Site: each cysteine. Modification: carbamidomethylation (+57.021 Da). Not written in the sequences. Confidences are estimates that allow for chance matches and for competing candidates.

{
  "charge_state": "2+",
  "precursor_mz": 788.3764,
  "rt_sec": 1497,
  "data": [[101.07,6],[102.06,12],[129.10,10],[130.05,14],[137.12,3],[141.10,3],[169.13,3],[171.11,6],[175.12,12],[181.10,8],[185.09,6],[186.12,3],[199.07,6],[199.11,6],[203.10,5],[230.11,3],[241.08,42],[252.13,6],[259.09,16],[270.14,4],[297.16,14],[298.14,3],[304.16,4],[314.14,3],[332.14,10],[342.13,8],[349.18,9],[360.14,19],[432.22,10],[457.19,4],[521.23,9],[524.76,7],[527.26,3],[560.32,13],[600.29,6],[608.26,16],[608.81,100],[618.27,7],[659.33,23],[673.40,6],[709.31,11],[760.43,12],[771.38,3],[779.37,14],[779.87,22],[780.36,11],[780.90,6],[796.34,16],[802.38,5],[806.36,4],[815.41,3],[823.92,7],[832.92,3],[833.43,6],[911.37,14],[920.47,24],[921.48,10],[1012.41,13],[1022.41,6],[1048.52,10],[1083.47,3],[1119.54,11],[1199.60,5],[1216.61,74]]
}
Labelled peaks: y1 = 175.12, y2 = 304.16, y3 = 432.22, y4 = 560.32, y5 = 673.40, y6 = 760.43, y7 = 920.47, y8 = 1048.52, y8++ = 524.76, y10 = 1216.61, y10++ = 608.81, y11++ = 659.33, b1 = 130.05, b2 = 259.09, b3 = 360.14, b4 = 457.19, y10-NH3++ = 600.29, b2-H2O = 241.08, b3-H2O = 342.13, a1 = 102.06, a3 = 332.14, p-H2O++ = 779.37, internal-TP-CO = 171.11, internal-TP-H2O = 181.10, internal-TP = 199.11, internal-TPA-H2O = 252.13, internal-TPA = 270.14, internal-PAQ = 297.16, immonium Q = 101.07, p-H2O++ M+1 = 779.87
Best candidate: (+42.01)-SETPAQCSIKQER
Confidence in the match: confident, 99%
Mods: acetylation on the N-terminus | Elemental formula: C63H106N20O25S | Share of listed intensity explained: 69% | Bonds covered: 12 of 12 | Measured neutral mass: 1574.738 Da | Residues whose order the peaks leave open: none

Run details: Source species: Homo sapiens. Conditions of this sample: extract: whole proteome; method: triplex SILAC (light/medium/heavy), basic reversed-phase fractionation, Q Exactive; silac mix: light DMSO, medium lenalidomide 1 uM, heavy lenalidomide 10 uM; fraction: 07. Cleavage enzyme: trypsin. Precursor fragmentation: HCD.